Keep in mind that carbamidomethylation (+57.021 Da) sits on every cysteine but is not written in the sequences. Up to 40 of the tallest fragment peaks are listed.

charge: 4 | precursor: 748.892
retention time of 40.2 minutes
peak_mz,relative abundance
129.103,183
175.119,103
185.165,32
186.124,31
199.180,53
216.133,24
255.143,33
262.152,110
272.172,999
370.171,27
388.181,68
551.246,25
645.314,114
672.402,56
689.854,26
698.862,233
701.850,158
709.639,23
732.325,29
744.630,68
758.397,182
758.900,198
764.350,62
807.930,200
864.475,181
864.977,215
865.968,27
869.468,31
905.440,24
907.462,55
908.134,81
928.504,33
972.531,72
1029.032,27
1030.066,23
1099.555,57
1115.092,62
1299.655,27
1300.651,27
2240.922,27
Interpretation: SGKDYNVTANSKLVIITAGARQQEGESR
Estimated probability: 0.90
Close rivals: none in contention
Modified residues: none; Elemental formula: C125H210N40O45; Theoretical neutral mass: 2991.5374 Da; Explained intensity: 48%; Protein: L-lactate dehydrogenase A chain (LDHA, P00338); Neutral mass: 2991.539 Da; Order not fixed by the main ion series: S1-K3, N6-V7, T8-S11, T17-E26
Peaks accounted for:
y1: 175.119
b3-H2O: 255.143
y2: 262.152
b4-H2O: 370.171
b4: 388.181
b5: 551.246
y12(2+): 645.314
b13(2+): 689.854
y13(2+): 701.850
parent-NH3(4+): 744.630
y14(2+): 758.397
y14(2+) isotope: 758.900
b7: 764.350
y15(2+): 807.930
y16(2+): 864.475
y16(2+) isotope: 864.977
y25(3+): 907.462
y17(2+): 928.504
y21(2+): 1115.092

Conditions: The biological material was derived from Homo sapiens. These are HCD spectra.